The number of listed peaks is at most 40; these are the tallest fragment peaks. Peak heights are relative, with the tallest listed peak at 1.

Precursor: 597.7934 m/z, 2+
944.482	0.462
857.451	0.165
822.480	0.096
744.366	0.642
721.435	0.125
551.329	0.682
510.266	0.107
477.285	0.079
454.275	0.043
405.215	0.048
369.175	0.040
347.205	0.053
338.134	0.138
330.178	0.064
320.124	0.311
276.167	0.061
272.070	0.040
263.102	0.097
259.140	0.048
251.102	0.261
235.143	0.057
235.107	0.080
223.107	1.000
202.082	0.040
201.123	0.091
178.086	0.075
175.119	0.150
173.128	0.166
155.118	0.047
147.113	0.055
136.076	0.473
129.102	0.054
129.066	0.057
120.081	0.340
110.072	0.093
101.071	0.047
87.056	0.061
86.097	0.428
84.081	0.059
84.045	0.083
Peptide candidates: {"SYSIFSYATR": 0.99}
Molecular formula: C55H79N13O17; Error: +0.5 ppm; Matched intensity: 72%; Observed mass: 1193.572 Da
Identified fragments:
* 175.119 = y1
* 276.167 = y2
* 347.205 = y3
* 510.266 = y4
* 744.366 = y6
* 857.451 = y7
* 944.482 = y8
* 251.102 = b2
* 338.134 = b3
* 259.140 = y2-NH3
* 330.178 = y3-NH3
* 320.124 = b3-H2O
* 223.107 = a2
* 173.128 = internal SI-CO
* 201.123 = internal SI
* 235.107 = internal FS
* 86.097 = immonium L/I
* 120.081 = immonium F
* 136.076 = immonium Y

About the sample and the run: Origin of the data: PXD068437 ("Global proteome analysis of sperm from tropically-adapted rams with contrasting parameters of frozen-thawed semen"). Sample: Ovis aries. The sample: strain: hair sheep. The digest was prepared with trypsin. Run on Q Exactive Plus.